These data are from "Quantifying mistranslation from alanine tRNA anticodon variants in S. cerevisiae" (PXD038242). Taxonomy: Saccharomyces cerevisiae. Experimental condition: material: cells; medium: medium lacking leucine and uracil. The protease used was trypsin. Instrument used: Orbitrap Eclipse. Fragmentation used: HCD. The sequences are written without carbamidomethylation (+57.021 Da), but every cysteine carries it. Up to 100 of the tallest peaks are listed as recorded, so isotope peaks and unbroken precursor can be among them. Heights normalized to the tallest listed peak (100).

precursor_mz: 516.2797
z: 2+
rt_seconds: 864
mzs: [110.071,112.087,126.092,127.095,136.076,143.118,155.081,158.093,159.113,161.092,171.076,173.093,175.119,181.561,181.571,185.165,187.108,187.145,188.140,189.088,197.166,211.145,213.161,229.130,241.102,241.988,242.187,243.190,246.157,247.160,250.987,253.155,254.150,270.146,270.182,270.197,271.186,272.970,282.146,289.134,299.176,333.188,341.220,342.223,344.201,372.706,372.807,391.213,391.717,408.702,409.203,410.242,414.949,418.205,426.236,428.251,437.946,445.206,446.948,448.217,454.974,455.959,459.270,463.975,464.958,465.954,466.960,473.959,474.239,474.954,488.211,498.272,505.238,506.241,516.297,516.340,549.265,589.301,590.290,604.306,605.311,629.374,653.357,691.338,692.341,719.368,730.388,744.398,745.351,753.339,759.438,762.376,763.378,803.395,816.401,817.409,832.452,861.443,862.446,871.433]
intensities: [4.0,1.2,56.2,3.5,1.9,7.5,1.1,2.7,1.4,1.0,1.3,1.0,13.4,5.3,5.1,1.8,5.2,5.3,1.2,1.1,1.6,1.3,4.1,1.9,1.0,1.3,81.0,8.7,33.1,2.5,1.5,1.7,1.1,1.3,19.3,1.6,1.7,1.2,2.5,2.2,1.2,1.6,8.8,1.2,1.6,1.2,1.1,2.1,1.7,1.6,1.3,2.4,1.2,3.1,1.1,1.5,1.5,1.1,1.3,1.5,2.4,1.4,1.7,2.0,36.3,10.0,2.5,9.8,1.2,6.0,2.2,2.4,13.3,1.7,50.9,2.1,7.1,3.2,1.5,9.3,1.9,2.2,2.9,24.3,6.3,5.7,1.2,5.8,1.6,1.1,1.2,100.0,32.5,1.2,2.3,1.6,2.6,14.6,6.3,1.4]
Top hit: K(ac)VASVSGDAR
Conf.: 99%
Modifications: acetylation on K1; Molecular formula: C42H74N14O16; Theoretical neutral mass: 1030.5407 Da; Mass error: +4.0 ppm; Matched intensity: 67%; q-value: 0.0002; Protein: Origin recognition complex subunit 1 (ORC1, P54784); Location: 695-704; Observed mass: 1030.545 Da; Order taken from the database: G7-D8
Peak assignments:
112.09: Imm-R-17
126.09: Imm-K(ac)-17
127.10: Imm-K(ac)-17 13C
143.12: a_1
158.09: y_1-17
159.11: int(SV-28)
175.12: y_1
187.11: int(SV)
229.13: y_2-17
242.19: a_2
243.19: a_2 13C
246.16: y_2
247.16: y_2 13C
253.16: b_2-17
270.18: b_2
271.19: b_2 13C
341.22: b_3
342.22: b_3 13C
410.24: b_4-18
418.21: y_4
428.25: b_4
488.21: y_5-17
505.24: y_5
506.24: y_5 13C
604.31: y_6
605.31: y_6 13C
653.36: b_7-18
691.34: y_7
692.34: y_7 13C
745.35: y_8-17
762.38: y_8
763.38: y_8 13C
861.44: y_9
862.45: y_9 13C